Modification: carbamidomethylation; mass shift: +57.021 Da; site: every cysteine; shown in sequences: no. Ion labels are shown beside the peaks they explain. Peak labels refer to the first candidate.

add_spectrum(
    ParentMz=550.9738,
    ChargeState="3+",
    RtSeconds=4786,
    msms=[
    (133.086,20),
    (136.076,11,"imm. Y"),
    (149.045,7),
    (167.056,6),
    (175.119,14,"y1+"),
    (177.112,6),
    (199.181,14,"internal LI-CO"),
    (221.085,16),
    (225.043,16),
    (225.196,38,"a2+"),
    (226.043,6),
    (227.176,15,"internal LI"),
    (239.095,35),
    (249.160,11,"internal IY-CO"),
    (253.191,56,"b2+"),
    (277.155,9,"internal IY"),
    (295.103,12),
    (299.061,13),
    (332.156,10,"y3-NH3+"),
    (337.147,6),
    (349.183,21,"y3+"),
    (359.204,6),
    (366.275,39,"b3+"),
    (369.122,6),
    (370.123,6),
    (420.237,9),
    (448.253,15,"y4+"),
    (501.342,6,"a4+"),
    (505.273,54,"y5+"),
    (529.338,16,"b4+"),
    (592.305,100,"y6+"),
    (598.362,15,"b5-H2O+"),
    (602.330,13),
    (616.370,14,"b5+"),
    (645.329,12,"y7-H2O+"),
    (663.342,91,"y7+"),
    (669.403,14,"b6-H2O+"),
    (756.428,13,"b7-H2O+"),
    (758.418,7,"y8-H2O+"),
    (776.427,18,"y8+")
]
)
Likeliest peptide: [Delta:H(2)C(2)]-LLIYSASTLASGVSSR
Certainty: 90%
Explained intensity: 77%
Bond coverage: 11 of 15
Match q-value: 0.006
Observed mass: 1649.900 Da
Order not shown by the fragments: L1-L2, A6-T8

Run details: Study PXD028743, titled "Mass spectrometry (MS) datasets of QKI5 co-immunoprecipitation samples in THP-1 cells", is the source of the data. Taxonomy: Homo sapiens. Sample details: strain: THP-1; material: nuclear lysate; treatment: anti-QKI5 immunoprecipitation. Digestion protease: trypsin. The spectra come from Q Exactive, and fragmentation was by HCD.